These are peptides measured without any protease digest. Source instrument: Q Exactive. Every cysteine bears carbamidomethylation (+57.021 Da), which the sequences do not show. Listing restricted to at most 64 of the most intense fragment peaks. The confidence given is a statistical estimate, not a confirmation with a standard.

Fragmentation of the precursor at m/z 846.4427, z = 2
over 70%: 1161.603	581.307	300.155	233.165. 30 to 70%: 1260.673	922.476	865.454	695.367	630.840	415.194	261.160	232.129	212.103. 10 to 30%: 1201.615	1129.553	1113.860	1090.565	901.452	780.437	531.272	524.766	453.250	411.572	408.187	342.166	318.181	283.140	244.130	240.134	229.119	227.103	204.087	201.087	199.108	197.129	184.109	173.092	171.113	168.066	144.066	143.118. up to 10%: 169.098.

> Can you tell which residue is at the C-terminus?
Asparagine, N.

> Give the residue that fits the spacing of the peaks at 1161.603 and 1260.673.
That is a gap of 99.070, so it matches valine (V) (residue mass 99.068).

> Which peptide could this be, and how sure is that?
IFGYKQQGPAAVEAVN (99%)

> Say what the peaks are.
int(AV-CO) 143.118
int(PA) 169.098
int(AV) 171.113
int(EA-CO) 173.092
int(EA) 201.087
int(VE) 229.119
y2 232.129
a2 233.165
int(PAA) 240.134
b2 261.160
int(QGP) 283.140
int(AVE) 300.155
b3 318.181
y5 531.272
b11^2 581.307
b12^2 630.840
b13^2 695.367
b7 865.454
b8 922.476
b10 1090.565
b11 1161.603
b12 1260.673

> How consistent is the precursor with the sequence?
Calculation gives m/z 846.4412, hence an error of +1.8 ppm.